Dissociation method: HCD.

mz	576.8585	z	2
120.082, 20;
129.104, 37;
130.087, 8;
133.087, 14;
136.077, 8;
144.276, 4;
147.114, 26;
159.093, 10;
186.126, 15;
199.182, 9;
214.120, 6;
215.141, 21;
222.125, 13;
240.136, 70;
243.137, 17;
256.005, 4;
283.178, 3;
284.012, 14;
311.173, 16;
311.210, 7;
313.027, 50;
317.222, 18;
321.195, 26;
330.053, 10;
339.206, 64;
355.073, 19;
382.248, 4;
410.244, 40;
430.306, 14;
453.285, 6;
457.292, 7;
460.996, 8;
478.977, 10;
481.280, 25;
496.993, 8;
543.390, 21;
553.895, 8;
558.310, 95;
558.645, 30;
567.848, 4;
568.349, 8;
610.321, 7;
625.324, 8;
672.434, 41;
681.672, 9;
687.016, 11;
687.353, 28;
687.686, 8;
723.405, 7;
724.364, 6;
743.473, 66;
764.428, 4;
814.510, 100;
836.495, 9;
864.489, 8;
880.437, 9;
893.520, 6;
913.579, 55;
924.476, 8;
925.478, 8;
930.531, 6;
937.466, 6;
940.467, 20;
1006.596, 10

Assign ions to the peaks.
y1 = 147.114 | y3 = 317.222 | y4 = 430.306 | y5 = 543.390 | y6 = 672.434 | y7 = 743.473 | y8 = 814.510 | y9 = 913.579 | y9 2+ = 457.292 | b2 = 240.136 | b3 = 339.206 | b4 = 410.244 | b5 = 481.280 | b6 = 610.321 | b7 = 723.405 | b8 = 836.495 | b9 = 893.520 | b10 = 1006.596 | y1-H2O = 129.104 | y1-NH3 = 130.087 | b2-H2O = 222.125 | b3-H2O = 321.195 | a3 = 311.210 | a4 = 382.248 | a5 = 453.285 | precursor-H2O 2+ = 567.848 | precursor-NH3 2+ = 568.349 | internal EI-CO = 215.141 | internal EI = 243.137

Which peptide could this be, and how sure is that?
(pyro)-QKVAAEILGIK (firm)

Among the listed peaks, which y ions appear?
y1, y3, y4, y5, y6, y7, y8 and y9.